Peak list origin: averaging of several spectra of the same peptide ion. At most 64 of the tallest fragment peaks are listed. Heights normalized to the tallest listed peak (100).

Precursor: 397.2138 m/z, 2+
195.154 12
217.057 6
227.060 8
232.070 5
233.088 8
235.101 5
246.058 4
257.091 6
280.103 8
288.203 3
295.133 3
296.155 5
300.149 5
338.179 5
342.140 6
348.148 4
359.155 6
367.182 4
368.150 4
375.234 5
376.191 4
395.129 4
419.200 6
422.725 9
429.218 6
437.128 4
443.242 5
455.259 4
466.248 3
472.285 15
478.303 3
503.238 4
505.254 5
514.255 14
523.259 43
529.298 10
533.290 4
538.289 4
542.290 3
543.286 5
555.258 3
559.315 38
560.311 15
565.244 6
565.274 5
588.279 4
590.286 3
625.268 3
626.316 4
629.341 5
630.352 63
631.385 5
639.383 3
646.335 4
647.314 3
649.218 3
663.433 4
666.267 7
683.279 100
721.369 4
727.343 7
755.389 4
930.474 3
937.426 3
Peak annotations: b(2) = 235.10; y(2) = 288.20; y(3) = 375.23; y(4)-NH3 = 455.26; y(4) = 472.29; y(5)-NH3 = 542.29; y(5) = 559.32; y(5) iso1 = 560.31; y(6) = 630.35
Hits:
  YASPSLR, 99%
Elemental formula: C35H56N10O11
Theoretical neutral mass: 792.4130 Da
Matched intensity: 27%
Cleavages seen: 5 of 6
Stretches of unproven order: L6-R7

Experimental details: The biological material was derived from Zea mays. The fragments were produced by CID.